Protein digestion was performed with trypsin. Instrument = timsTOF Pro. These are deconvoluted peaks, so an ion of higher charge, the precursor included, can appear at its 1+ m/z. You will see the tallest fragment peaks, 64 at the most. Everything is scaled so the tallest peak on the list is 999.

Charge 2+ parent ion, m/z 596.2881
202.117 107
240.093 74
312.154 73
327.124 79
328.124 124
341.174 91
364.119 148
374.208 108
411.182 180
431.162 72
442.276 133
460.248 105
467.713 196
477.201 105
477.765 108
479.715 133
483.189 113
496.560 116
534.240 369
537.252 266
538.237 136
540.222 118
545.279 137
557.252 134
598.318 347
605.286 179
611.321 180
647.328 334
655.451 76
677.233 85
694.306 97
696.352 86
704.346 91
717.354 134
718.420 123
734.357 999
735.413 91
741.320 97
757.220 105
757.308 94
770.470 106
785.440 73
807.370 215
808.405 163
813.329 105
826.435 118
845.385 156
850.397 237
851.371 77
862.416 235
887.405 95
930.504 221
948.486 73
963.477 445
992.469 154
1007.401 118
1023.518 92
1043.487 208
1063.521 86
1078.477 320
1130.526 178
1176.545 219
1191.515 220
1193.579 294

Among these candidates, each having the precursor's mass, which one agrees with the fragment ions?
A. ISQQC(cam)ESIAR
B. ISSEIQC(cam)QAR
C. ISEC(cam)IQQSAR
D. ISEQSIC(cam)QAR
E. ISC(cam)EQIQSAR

Answer: D
Compare the matched b and y ions: 1 for A, 3 for B, 2 for C, 6 for D and 1 for E.

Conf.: 99%
Assignments:
- 312.154: b(3)-H2O
- 374.208: y(3)
- 534.240: y(4)
- 647.328: y(5)
- 734.357: y(6)
- 845.385: y(7)-NH3
- 862.416: y(7)
- 1078.477: y(9)